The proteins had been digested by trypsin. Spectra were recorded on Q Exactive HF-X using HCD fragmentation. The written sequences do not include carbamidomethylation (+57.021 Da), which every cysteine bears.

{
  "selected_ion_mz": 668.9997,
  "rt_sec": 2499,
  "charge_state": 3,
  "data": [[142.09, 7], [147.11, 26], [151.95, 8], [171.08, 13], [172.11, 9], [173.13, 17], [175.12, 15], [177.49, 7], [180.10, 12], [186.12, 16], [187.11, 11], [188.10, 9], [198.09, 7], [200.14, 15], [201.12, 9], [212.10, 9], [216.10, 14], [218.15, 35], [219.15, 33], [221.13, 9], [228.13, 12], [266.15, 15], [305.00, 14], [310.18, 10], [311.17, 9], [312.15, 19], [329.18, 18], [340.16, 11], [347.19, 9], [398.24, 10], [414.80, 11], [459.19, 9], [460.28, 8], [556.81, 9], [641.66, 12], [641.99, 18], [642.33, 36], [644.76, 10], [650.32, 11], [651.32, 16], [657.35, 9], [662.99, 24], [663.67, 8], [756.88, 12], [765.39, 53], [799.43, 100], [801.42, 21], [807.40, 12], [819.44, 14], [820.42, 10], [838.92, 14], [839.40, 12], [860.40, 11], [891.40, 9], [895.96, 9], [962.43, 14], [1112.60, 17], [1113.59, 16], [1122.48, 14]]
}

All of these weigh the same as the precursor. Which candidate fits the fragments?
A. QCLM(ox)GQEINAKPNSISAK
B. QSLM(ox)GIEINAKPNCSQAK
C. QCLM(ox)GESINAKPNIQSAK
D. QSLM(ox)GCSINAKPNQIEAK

It's D: QSLM(ox)GCSINAKPNQIEAK. How many b and y ions match? 3 for A, 6 for B, 2 for C and 11 for D.

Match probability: 0.99
Ions assigned: 147.11 y1, 218.15 y2, 347.19 y3, 460.28 y4, 799.43 y7, 1112.60 y10, 556.81 y10(2+), 765.39 y14(2+), 838.92 y15(2+), 216.10 b2, 329.18 b3, 200.14 y2-H2O, 201.12 y2-NH3, 756.88 y14-NH3(2+), 198.09 b2-H2O, 311.17 b3-H2O, 312.15 b3-NH3, 459.19 b4-NH3, 188.10 a2, 662.99 precursor-H2O(3+), 212.10 internal PN, 228.13 internal IN